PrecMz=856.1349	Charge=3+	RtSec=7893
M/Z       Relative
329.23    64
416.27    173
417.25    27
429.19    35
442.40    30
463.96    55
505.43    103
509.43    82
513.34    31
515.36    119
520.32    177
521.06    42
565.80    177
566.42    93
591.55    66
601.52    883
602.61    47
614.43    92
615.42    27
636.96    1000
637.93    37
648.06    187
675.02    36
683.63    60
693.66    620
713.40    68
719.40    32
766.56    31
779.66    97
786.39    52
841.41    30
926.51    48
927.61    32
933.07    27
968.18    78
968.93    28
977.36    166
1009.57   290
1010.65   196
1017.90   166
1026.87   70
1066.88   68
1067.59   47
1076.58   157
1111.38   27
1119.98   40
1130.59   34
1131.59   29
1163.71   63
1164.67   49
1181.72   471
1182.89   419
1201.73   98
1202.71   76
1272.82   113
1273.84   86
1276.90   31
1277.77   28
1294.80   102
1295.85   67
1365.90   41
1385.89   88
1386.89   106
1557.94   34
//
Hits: {"[TMT6plex]-LVAGTDAC[Carbamidomethyl]LAAIN[Deamidated]GPAQVVVSGPR": 0.90}
Monoisotopic mass: 2565.3788 Da
Explained intensity: 86%
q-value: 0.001
From protein: Narbonolide/10-deoxymethynolide synthase PikA1 (PAPYR_8948, A0ABQ8U9J5)
Species: Paratrimastix pyriformis
Measured neutral mass: 2565.383 Da
Assignments:
636.96 → b11++
601.52 → b10++
693.66 → b12++
1181.72 → y12+
1182.89 → y12+ 13C
1009.57 → y10+
1010.65 → y10+ 13C
648.06 → y13++
565.80 → b9++
416.27 → y4+
1017.90 → b19-H2O++
977.36 → b18++
1076.58 → b20++
515.36 → y5+
1272.82 → b11+
505.43 → y10++
1294.80 → y13+
1201.73 → b10+
779.66 → b14++
614.43 → y6+
1385.89 → b12+
1273.84 → b11+ 13C
509.43 → b8++
968.18 → b18-H2O++
1202.71 → b10+ 13C
1026.87 → b19++
713.40 → y7+
1295.85 → y13+ 13C
591.55 → y12++
329.23 → y3+
1163.71 → y12-H2O+
683.63 → y14++
786.39 → b6+
1365.90 → y14+
1557.94 → b14+
1130.59 → b9+
766.56 → y16-H2O++
513.34 → b3+
442.40 → b2+
1131.59 → b9+ 13C
615.42 → y6+ 13C
417.25 → y4+ 13C

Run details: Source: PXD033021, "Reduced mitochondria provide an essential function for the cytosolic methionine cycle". Species sampled: Paratrimastix pyriformis. Recorded for this sample: material: cells; tmt channels: differential centrifugation subcellular fractions (LOPIT). The sample was digested using trypsin. Acquisition details: instrument Orbitrap Fusion, fragmentation CID. Fragment masses are of low resolution, good to about 0.5 m/z.